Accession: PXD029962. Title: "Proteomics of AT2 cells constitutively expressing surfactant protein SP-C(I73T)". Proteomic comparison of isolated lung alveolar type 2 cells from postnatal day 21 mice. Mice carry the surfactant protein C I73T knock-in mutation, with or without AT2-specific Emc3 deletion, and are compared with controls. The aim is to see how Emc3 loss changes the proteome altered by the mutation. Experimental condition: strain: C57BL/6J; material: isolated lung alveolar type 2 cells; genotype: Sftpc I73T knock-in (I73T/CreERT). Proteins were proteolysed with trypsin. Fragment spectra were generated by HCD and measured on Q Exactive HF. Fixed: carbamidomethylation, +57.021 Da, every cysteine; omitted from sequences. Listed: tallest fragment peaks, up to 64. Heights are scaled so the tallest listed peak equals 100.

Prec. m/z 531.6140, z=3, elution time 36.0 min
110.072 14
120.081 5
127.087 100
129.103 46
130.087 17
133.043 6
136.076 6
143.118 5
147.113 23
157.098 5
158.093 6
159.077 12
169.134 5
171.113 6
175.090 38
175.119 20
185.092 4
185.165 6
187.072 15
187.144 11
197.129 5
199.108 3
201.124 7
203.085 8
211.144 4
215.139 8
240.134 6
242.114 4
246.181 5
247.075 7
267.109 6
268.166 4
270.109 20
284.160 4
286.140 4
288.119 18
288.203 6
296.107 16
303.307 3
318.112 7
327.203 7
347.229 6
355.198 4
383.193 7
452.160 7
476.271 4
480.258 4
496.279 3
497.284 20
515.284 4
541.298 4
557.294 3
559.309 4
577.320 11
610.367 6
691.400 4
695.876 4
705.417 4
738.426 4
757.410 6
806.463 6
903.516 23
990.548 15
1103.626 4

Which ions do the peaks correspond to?
  147.113 y1
  246.181 y2
  347.229 y3
  476.271 y4
  577.320 y5
  705.417 y6
  806.463 y7
  903.516 y8
  990.548 y9
  1103.626 y10
  695.876 y13++
  203.085 b2
  318.112 b3
  129.103 y1-H2O
  130.087 y1-NH3
  559.309 y5-H2O
  175.090 a2
  270.109 internal DAT-H2O
  286.140 internal SPT
  288.119 internal DAT
  327.203 internal PTK
  557.294 internal PTKTE

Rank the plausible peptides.
AMDATLSPTKTETVK
Chance of being right: 99%

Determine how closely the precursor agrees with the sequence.
The theoretical m/z is 531.6115, which gives an error of +4.7 ppm.

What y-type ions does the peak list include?
y1, y2, y3, y4, y5, y6, y7, y8, y9, y10 and y13.

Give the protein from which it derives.
Microtubule-actin cross-linking factor 1, isoforms 1/2/3/4 (Macf1, Q9QXZ0), residues 4452 to 4466.